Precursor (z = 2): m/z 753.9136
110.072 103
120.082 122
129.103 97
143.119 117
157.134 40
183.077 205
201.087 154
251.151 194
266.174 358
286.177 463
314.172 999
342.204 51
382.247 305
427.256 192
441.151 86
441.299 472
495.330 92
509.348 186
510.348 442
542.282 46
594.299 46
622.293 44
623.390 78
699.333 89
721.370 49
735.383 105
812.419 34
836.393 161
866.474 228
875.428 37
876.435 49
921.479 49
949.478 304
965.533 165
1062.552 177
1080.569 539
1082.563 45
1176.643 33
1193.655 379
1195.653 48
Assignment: (+42.01)-SAILDVNEQLHLL [99%]
Chemical formula: C67H111N17O22; Monoisotopic mass: 1505.8090 Da; From protein: 5-hydroxytryptamine receptor 3E (HTR3E, A5X5Y0); Protein positions: 73-85; Measured neutral mass: 1505.813 Da
Ion assignments:
y3	382.247
y4	495.330
y5	623.390
y7	866.474
y9	1080.569
y10	1193.655
b2	201.087
b3	314.172
b4	427.256
b5	542.282
y9-H2O	1062.552
b2-H2O	183.077
a3	286.177
int LH	251.151
int ILD	342.204
Imm-H	110.072

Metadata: The sample was prepared from Homo sapiens. These are HCD spectra.